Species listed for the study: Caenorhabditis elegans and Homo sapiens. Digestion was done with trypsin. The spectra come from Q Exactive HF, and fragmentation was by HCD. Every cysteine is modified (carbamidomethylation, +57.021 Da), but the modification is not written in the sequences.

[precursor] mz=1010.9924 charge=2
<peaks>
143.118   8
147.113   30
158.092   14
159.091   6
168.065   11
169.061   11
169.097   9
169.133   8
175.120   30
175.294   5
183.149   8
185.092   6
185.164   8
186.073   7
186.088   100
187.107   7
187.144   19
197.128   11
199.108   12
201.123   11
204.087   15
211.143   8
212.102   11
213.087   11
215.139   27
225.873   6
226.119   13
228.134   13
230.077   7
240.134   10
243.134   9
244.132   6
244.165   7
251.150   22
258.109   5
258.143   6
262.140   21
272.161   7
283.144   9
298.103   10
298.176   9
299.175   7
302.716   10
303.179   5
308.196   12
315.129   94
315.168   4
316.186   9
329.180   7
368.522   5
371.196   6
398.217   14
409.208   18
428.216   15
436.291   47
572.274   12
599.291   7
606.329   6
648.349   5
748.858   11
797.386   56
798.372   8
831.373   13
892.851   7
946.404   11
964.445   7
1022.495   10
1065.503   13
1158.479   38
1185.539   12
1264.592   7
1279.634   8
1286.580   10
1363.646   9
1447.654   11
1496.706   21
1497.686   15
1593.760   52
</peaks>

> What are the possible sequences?
NAELPPLKPDDMQYFDK (almost certain, 99%)

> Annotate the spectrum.
186.088  b2
315.129  b3
797.386  y13²⁺
1593.760  y13
436.291  internal-PPLK
1158.479  y9
147.113  y1
215.139  internal-EL-CO
262.140  y2
1496.706  y12
409.208  y3
428.216  b4
158.092  a2
831.373  y6
572.274  y4
308.196  internal-LPP
213.087  internal-PD
748.858  y12²⁺
946.404  y7
169.061  b2-NH3
1286.580  y10
298.103  b3-NH3
243.134  internal-EL
183.149  internal-LP-CO
211.143  internal-LP
798.372  b14-NH3²⁺
244.132  y2-H2O
185.092  internal-PD-CO

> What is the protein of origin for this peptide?
Splicing factor 3B subunit 1 domain-containing protein (sftb-1, G5EEQ8, Caenorhabditis elegans), residues 479 to 495.